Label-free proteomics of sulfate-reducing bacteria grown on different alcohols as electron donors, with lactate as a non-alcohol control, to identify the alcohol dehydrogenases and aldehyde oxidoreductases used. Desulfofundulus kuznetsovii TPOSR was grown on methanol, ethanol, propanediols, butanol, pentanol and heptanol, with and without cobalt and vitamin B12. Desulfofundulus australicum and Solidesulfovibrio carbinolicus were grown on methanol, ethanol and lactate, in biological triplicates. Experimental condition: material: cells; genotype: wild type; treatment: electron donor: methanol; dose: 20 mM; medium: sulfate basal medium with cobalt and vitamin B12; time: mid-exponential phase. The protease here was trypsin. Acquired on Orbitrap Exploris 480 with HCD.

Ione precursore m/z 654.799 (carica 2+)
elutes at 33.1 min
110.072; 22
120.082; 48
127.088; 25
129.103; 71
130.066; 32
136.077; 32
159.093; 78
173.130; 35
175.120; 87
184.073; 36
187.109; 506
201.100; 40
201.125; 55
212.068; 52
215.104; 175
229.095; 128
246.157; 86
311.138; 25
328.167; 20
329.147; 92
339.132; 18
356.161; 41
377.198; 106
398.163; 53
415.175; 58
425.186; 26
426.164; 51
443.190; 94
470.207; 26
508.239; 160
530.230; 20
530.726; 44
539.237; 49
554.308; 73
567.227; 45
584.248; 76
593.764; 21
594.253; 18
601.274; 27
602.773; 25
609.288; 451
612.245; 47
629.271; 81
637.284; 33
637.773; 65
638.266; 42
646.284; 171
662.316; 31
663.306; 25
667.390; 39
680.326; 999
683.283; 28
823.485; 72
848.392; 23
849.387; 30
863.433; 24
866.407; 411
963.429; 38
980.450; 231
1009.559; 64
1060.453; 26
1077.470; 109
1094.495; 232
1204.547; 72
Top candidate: DVNNWATMMAR
Estimated probability: 0.99
Alternatives: none
Mods: none
Calculated mass: 1307.5751 Da
Matched intensity: 77%
Protein match: Phenylacetate-coenzyme A ligase (C3Y92_11740, A0A4P6HLJ0)
Location: 106-116
Neutral mass: 1307.583 Da
Residues the ladder does not order: D1-V2
Matched peaks: 159.093 = immonium W; 175.120 = y1; 187.109 = a2; 201.100 = int NN-CO; 215.104 = b2; 229.095 = int NN; 246.157 = y2; 311.138 = b3-H2O; 329.147 = b3; 377.198 = y3; 415.175 = int NNW; 426.164 = b4-NH3; 443.190 = b4; 508.239 = y4; 539.237 = y9-NH3(2+); 601.274 = a5; 609.288 = y5; 612.245 = b5-NH3; 629.271 = b5; 646.284 = prec-NH3(2+); 662.316 = y6-H2O; 680.326 = y6; 683.283 = b6-NH3; 848.392 = y7-H2O; 849.387 = y7-NH3; 866.407 = y7; 963.429 = y8-NH3; 980.450 = y8; 1077.470 = y9-NH3; 1094.495 = y9